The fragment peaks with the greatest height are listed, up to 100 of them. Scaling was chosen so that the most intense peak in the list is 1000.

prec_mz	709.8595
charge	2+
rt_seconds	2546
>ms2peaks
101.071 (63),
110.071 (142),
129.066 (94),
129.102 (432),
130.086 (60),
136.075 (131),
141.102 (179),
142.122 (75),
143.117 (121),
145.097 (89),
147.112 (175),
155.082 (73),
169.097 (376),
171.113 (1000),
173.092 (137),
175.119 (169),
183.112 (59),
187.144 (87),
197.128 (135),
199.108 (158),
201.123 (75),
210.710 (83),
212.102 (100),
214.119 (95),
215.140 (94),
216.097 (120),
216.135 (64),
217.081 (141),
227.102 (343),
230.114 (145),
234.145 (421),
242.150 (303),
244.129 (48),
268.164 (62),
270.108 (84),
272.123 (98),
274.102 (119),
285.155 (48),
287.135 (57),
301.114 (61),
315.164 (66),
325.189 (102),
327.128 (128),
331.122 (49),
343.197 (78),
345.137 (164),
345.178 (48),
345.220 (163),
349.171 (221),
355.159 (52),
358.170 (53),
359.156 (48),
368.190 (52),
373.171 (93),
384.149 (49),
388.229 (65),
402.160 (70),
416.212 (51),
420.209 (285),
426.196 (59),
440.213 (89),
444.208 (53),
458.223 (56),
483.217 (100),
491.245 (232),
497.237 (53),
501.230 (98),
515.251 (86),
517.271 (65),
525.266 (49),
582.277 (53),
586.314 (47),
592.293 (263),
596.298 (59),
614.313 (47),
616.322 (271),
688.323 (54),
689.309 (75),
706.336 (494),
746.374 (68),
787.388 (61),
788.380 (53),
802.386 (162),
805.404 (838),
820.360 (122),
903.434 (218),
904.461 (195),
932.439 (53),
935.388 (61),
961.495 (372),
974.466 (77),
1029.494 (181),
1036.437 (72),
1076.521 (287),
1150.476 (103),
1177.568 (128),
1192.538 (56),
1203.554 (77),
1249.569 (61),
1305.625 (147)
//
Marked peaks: y1 at 147.112, y2 at 234.145, y3 at 349.171, y4 at 420.209, y5 at 491.245, y6 at 592.293, y7 at 706.336, y8 at 805.404, y10 at 961.495, y11 at 1076.521, y12 at 1177.568, y14 at 1305.625, b2 at 171.113, b3 at 242.150, b4 at 343.197, b5 at 458.223, b6 at 515.251, b7 at 614.313, y1-18 at 129.102, y1-17 at 130.086, y2-18 at 216.135, y7-18 at 688.323, y7-17 at 689.309, y8-18 at 787.388, y8-17 at 788.380, b4-18 at 325.189, b5-18 at 440.213, b6-18 at 497.237, b7-18 at 596.298, a2 at 143.117, int(GA-28) at 101.071, int(GA) at 129.066, int(AT-28) at 145.097, int(AT-18) at 155.082, int(AT) at 173.092, int(GAT-18) at 212.102, int(VN) at 214.119, int(NT) at 216.097, int(TD) at 217.081, int(GAT) at 230.114, int(TAA) at 244.129, int(DGV) at 272.123, int(TDG) at 274.102, int(NTA) at 287.135, int(VNT) at 315.164, int(GATD) at 345.137, int(NTAA) at 358.170, int(TAAD) at 359.156, int(TDGV) at 373.171
Candidate: IGATDGVVNTAADSK
Estimated confidence: 99%
PTMs: none
Molecular formula: C58H99N17O24
Calculated mass: 1417.7049 Da
Mass error: -0.3 ppm
Explained intensity: 61%
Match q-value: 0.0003
Observed mass: 1417.704 Da

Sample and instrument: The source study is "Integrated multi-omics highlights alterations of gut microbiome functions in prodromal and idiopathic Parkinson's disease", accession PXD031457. Sample conditions: organism: human gut metagenome; material: feces. Peptides were produced with trypsin as the protease. Analysis was carried out on Q Exactive HF.